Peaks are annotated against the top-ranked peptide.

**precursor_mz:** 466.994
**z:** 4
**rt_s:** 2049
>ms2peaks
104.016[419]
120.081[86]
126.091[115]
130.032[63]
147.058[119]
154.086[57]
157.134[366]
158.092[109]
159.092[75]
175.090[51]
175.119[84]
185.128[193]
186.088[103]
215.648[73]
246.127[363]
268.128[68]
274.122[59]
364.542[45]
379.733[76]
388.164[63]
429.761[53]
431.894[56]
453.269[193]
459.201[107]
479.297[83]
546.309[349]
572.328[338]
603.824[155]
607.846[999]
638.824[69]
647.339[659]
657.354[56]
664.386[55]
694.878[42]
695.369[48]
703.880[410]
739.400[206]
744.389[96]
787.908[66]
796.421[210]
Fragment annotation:
175.119 y1
215.648 y3++
379.733 y6++
453.269 y7++
546.309 y8++
364.542 y8+++
603.824 y9++
647.339 y10++
431.894 y10+++
703.880 y11++
739.400 y12++
796.421 y13++
274.122 b2
388.164 b3
459.201 b4
158.092 y1-NH3
638.824 y10-NH3++
694.878 y11-H2O++
695.369 y11-NH3++
787.908 y13-NH3++
147.058 a1
246.127 a2
157.134 int(AL-CO)
185.128 int(AL)
186.088 int(NA)
120.081 imm. F
159.092 imm. W
Likeliest peptide: C(pam)VNALSDWFKAEVRR
Chance of being right: 75%
Other contenders: none of these - 25%
Measured neutral mass: 1863.947 Da

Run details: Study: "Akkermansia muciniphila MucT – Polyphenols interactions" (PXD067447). The specimen is from Akkermansia muciniphila ATCC BAA-835. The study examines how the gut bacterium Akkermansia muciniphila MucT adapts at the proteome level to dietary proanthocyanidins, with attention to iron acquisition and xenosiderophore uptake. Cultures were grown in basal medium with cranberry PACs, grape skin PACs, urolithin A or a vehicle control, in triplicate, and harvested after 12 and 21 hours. Experimental condition: strain: MucT (ATCC BAA-835); material: cells; medium: basal medium; treatment: vehicle control; time: 12 h. Protein digestion was performed with trypsin. The measurements used Orbitrap Exploris 480 as the mass spectrometer and HCD for fragmentation.